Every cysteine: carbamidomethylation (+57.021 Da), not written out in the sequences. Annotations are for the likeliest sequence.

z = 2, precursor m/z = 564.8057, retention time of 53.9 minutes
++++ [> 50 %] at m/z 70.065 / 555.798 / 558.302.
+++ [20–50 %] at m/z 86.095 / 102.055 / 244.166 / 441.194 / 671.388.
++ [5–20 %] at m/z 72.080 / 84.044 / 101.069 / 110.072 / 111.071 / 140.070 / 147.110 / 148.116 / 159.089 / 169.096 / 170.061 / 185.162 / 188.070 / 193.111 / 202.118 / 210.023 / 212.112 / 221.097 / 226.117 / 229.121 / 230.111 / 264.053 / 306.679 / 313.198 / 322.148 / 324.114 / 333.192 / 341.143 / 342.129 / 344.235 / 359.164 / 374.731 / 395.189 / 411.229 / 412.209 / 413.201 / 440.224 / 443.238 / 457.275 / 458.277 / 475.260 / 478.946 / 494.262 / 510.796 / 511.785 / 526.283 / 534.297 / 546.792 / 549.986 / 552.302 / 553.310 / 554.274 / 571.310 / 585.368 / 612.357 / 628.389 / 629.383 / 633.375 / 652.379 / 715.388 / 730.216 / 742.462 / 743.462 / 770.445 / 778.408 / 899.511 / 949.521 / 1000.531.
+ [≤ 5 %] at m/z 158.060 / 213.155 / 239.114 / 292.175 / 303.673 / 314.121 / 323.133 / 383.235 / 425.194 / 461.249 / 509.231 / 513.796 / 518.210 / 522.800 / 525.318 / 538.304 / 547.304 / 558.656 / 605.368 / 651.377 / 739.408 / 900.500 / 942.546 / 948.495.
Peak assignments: 333.19 -> y2 +WK; 461.25 -> y3 +Q; 558.30 -> y4 +P; 671.39 -> y5 +I; 770.45 -> y6 +V; 899.51 -> y7 +E; 1000.53 -> y8 +T; 230.11 -> b2 +QT; 571.31 -> b5 +EVI; 443.24 -> y3-18; 341.14 -> b3-18; 342.13 -> b3-17; 441.19 -> b4-17; 554.27 -> b5-17; 778.41 -> b7-18; 101.07 -> a1; 202.12 -> a2; 555.80 -> p-18^2; 226.12 -> internal PQ; 70.07 -> imm. P; 72.08 -> imm. V; 84.04 -> imm. E-18; 86.10 -> imm. L/I; 102.06 -> imm. E; 159.09 -> imm. W
Proposed peptide: QTEVIPQWK (99%)
Elemental formula: C52H81N13O15
Calculated mass: 1127.5975 Da
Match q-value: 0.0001
Measured neutral mass: 1127.597 Da
Order not shown by the fragments: W8-K9

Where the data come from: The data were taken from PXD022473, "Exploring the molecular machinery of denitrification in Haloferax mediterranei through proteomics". Sample species: Haloferax mediterranei ATCC 33500. The sample: strain: R-4 (ATCC 33500); material: membrane fraction (detergent micelles); genotype: wild type; treatment: anaerobic with 50 mM nitrate (denitrifying); time: 6 days anaerobic incubation; medium: 20% salt water with 0.5% yeast extract; extract: Triton X-100 solubilised membrane proteins; method: reversed-phase peptide LC, positive ESI QTOF, Auto MS/MS. Digestion protease: trypsin. MS2 fragmentation method: CID.